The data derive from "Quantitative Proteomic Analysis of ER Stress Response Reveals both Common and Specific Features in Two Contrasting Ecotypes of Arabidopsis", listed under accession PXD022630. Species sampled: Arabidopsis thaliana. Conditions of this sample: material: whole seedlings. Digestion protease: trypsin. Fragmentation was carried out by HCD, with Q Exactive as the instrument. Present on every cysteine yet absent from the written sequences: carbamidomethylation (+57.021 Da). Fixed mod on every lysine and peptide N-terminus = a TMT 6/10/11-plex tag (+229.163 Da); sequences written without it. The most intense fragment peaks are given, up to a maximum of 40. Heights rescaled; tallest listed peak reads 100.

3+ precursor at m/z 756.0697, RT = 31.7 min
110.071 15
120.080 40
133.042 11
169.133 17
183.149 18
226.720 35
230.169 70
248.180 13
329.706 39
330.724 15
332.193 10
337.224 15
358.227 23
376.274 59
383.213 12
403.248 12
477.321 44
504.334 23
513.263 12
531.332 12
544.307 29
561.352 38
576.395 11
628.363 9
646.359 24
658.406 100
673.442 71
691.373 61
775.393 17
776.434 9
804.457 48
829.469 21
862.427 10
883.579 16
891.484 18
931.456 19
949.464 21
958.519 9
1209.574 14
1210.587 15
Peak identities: 120.080: imm. F, 230.169: cleaved tag, 337.224: y4²⁺, 376.274: y1, 477.321: y2, 531.332: b3, 576.395: y3, 646.359: b4, 673.442: y4, 775.393: b5, 862.427: b6, 883.579: y6, 931.456: b7-H2O, 949.464: b7
Proposed peptide: STIDESSFTGEPLPVTK
Confidence: 0.90
Formula: C95[13C]8H166N20[15N]2O34
Mass error: -12.0 ppm
Explained intensity: 40%
Bond coverage: 10 of 16
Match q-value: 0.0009
Observed mass: 2265.187 Da
Further peaks fit a co-eluting peptide: QWFISTCGVEGNPGQK [z=3] - 504.334: y2, 544.307: b2, 561.352: y3, 658.406: y4, 691.373: b3, 804.457: b4, 829.469: y6, 891.484: b5, 958.519: y7, 1209.574: b8